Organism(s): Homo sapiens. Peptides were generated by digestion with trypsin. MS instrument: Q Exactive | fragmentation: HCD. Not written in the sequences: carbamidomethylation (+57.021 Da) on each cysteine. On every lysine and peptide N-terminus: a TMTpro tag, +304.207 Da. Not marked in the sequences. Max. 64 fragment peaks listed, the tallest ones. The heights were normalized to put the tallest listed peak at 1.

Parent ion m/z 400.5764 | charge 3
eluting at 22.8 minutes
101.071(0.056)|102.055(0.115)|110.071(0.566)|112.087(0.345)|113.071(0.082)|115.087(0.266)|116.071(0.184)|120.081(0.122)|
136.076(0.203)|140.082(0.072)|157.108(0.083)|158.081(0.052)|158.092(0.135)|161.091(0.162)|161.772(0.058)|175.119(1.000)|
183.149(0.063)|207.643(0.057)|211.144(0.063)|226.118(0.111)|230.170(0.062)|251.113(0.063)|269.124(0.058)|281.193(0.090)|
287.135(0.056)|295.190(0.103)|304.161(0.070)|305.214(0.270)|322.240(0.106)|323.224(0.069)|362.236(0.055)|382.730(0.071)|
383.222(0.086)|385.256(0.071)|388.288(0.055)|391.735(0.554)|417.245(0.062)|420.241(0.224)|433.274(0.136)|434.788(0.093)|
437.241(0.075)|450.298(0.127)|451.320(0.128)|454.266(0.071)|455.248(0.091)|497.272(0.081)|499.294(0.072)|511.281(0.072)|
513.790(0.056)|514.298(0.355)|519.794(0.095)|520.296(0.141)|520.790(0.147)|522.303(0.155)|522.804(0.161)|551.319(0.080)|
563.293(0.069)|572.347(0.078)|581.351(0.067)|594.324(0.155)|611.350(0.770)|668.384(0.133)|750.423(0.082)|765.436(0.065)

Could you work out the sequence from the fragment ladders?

The precursor at m/z 400.5764, charge 3+, has a neutral mass of 1198.707 Da.

In the y series, reading runs from the C-terminus and begins at water plus a proton (19.018):
y1 175.119: +156.101 = R
y2 304.161: +129.042 = E
y3 417.245: +113.084 = L/I
y4 514.298: +97.053 = P
y5 611.350: +97.052 = P
Taking the last y ion from MH+ leaves 588.36 = a gap (could be Q + R, after taking off the terminal +304.21, in either order)

Sequence with mass gaps: [gap 588.36]PPLER. Read L as L or I.

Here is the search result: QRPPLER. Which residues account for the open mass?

[TMTpro]-QR weighs 588.367, for the gap of 588.36.
Calculated mass 1198.711 Da; observed 1198.707 Da.

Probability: 0.99
Ion assignments: immonium Q = 101.071, immonium E = 102.055, immonium R-NH3 = 112.087, y1-H2O = 157.108, y1-NH3 = 158.092, y1 = 175.119, y2-NH3 = 287.135, b2++ = 295.190, y2 = 304.161, whole tag = 305.214, y3 = 417.245, b1 = 433.274, int(PPLE) = 437.241, y4-NH3 = 497.272, y4 = 514.298, b2-NH3 = 572.347, y5-NH3 = 594.324, y5 = 611.350, y6-NH3 = 750.423